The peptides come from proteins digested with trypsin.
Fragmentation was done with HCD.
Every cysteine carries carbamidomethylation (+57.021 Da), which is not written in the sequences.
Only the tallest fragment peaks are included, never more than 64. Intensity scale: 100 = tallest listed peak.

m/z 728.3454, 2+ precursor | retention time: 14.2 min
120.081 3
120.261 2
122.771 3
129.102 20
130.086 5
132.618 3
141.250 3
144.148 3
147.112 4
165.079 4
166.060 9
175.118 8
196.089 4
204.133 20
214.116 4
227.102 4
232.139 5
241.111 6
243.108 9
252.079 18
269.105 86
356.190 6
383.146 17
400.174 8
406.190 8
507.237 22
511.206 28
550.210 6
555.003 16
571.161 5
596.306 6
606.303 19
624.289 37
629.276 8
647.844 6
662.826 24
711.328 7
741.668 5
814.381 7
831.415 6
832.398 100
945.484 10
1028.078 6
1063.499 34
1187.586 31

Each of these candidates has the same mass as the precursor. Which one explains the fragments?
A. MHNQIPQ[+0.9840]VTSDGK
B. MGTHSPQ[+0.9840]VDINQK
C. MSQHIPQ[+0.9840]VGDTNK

Option A: MHNQIPQ[+0.9840]VTSDGK. Matched b and y ions stand at 13 for A, 2 for B and 2 for C.

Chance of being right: 99%
Marked peaks:
147.112 y1
204.133 y2
406.190 y4
507.237 y5
606.303 y6
832.398 y8
945.484 y9
1187.586 y11
662.826 y12++
269.105 b2
383.146 b3
511.206 b4
624.289 b5
129.102 y1-H2O
130.086 y1-NH3
814.381 y8-H2O
241.111 a2
227.102 int(PQ[+0.9840])
243.108 int(NQ)
356.190 int(NQI)
629.276 int(PQ[+0.9840]VTSD)